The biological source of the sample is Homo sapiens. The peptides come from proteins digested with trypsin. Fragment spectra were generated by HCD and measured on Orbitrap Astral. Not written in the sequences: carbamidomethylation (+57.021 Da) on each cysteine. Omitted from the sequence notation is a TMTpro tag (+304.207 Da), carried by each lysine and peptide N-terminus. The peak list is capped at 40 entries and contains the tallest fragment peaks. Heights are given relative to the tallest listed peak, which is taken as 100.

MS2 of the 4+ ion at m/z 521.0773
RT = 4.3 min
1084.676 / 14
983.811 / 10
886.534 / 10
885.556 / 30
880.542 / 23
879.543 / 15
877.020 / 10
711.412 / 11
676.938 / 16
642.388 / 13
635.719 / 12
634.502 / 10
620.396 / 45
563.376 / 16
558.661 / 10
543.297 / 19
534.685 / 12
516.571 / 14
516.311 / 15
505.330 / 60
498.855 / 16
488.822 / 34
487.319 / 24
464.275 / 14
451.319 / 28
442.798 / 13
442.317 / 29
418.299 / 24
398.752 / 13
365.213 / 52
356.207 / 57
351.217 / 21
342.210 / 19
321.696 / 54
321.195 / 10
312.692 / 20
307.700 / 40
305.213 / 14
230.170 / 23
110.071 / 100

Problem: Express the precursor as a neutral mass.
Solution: 2080.280 Da, where the mass equals 4 times (m/z − 1.00728).

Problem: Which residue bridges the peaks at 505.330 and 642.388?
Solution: The difference is 137.058, which corresponds to histidine (H), residue mass 137.059.

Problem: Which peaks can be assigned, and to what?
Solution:
110.07,immonium H
305.21,whole tag
312.69,b3-H2O^2
321.70,b3^2
356.21,b4-H2O^2
365.21,b4^2
418.30,b1
442.32,y2^2
451.32,y1
487.32,b2-H2O
498.86,y3^2
505.33,b2
516.57,prec-H2O^4
543.30,b7^2
563.38,y4^2
620.40,y5^2
642.39,b3
676.94,y6^2
711.41,b4-H2O

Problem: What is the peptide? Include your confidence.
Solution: ISHSLNELKK, probability 99%

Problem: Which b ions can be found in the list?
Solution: b1, b2, b3, b4 and b7.

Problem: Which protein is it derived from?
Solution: Alpha-catulin (CTNNAL1, Q9UBT7), residues 386 to 395.

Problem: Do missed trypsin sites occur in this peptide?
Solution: The missed-cleavage count is 1, with no cut after K9.

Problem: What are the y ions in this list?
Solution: y1, y2, y3, y4, y5 and y6.